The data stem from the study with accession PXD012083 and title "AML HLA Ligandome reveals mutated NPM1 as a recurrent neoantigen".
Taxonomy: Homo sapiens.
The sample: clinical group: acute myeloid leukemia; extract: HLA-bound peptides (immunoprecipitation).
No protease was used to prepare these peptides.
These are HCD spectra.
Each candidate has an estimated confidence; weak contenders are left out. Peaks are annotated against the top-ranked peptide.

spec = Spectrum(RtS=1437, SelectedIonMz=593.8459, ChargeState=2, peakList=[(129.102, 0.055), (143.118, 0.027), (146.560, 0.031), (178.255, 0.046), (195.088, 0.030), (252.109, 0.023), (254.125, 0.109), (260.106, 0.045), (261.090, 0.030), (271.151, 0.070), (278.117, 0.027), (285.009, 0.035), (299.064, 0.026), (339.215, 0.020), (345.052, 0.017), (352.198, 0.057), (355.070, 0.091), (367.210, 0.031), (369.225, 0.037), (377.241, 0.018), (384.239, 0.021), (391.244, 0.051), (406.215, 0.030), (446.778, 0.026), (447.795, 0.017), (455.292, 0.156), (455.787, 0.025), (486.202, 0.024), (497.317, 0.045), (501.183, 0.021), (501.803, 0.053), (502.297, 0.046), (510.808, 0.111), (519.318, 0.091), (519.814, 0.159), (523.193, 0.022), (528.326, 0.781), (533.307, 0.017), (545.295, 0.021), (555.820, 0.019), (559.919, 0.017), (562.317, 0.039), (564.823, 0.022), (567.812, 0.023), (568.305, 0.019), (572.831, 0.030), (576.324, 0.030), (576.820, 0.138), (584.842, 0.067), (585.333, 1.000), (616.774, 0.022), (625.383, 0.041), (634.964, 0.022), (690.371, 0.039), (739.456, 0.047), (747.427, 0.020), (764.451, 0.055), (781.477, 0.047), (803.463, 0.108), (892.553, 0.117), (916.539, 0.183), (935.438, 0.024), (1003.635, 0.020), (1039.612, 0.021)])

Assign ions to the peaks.
254.125 is b2-NH3; 260.106 is y2-H2O; 261.090 is y2-NH3; 271.151 is b2; 278.117 is y2; 367.210 is b3-NH3; 384.239 is b3; 391.244 is b6^2; 406.215 is y3; 446.778 is b7-NH3^2; 455.292 is b7^2; 497.317 is b4; 510.808 is b8-NH3^2; 519.318 is b8^2; 545.295 is y4-NH3; 562.317 is y4; 584.842 is precursor-H2O^2; 585.333 is precursor-NH3^2; 625.383 is b5; 690.371 is y5; 764.451 is b6-NH3; 781.477 is b6; 803.463 is y6; 892.553 is b7-NH3; 916.539 is y7

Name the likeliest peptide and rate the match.
1) NRLLQRKQM 0.99

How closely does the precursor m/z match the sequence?
With a calculated m/z of 593.8455, the error comes to +0.7 ppm.

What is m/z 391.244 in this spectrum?
m/z 391.244 is due to b6^2, that is, the first 6 residues (NRLLQR), charge 2+.

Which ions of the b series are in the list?
b2, b3, b4, b5, b6, b7 and b8.